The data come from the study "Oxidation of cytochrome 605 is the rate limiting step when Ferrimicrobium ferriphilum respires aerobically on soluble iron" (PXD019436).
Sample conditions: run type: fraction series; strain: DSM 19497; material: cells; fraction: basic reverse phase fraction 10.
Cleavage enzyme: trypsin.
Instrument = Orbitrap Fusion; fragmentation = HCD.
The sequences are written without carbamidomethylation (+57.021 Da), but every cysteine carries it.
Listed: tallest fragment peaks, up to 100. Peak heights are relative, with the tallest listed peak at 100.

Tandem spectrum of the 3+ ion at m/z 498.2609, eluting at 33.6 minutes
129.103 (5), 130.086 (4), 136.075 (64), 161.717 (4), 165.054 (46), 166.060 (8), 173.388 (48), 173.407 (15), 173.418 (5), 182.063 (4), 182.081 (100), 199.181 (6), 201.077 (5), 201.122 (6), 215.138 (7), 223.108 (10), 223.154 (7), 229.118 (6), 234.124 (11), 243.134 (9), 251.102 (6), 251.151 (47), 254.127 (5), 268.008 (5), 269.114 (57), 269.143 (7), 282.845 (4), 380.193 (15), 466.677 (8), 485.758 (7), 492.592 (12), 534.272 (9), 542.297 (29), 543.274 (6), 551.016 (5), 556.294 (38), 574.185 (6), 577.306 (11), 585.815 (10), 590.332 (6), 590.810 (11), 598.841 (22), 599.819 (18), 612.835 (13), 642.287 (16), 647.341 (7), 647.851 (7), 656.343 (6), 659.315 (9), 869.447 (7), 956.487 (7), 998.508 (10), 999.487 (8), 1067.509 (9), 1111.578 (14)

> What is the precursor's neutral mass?
Computed: 1491.761 Da. Method: (m/z − 1.00728) × 3.

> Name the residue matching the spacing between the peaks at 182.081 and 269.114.
A residue mass of 87.032, that of serine (S), matches the observed gap of 87.033.

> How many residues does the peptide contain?
Number of residues: 12.

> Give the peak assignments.
y1 (182.081) | imm. Y (136.075) | y2 (269.114) | b2 (251.151) | b9^2 (556.294) | b5 (642.287) | b3 (380.193) | b9 (1111.578) | b10^2 (612.835) | int EL (243.134) | a2 (223.154) | b11-H2O^2 (647.341) | b7 (869.447) | int EL-CO (215.138) | int VE (229.118) | y2-H2O (251.102) | int LS (201.122)

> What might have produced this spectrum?
LHEFDKVELLSY
Probability: 99%

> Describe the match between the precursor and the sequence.
Calculation gives m/z 498.2609, hence an error of -0.1 ppm.

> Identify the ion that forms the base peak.
The signal at m/z 182.081 is annotated y1: the last residue (Y), charge 1+.

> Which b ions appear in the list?
b2, b3, b5, b7, b9 and b10.

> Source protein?
Serine--tRNA ligase (serS, A0A0D8FR43), residues 290 to 301.